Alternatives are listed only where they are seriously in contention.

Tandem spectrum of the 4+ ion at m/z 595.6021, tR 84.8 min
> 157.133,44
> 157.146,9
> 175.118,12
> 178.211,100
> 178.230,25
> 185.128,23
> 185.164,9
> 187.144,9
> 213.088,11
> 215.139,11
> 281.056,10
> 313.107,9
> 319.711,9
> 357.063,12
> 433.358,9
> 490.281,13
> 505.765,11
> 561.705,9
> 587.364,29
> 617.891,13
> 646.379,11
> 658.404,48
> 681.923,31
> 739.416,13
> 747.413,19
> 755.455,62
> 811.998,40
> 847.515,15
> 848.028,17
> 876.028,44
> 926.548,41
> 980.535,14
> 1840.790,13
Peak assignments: 755.455: y12^2+, 658.404: y5, 876.028: y15^2+, 157.133: a2, 926.548: y16^2+, 811.998: y13^2+, 681.923: y11^2+, 587.364: y4, 185.128: b2, 847.515: y14^2+, 617.891: y10^2+, 739.416: b14-H2O^2+, 175.118: y1, 215.139: TL internal, 187.144: TL-CO internal
Match: ALETLTGALFQRPPLIAAVK(gg)R
Match confidence: 0.99
PTMs: a diglycine remnant of ubiquitin on K20
Chemical formula: C108H183N31O29
Calculated mass: 2378.3798 Da
Precursor mass error: -0.2 ppm
Cleavages seen: 11 of 20
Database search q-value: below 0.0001
Measured neutral mass: 2378.379 Da

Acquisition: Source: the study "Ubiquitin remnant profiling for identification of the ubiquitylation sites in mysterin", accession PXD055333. The sample comes from Homo sapiens. Proteins were subjected to digestion with trypsin. Fragmentation by HCD; spectra measured on Orbitrap Fusion Lumos.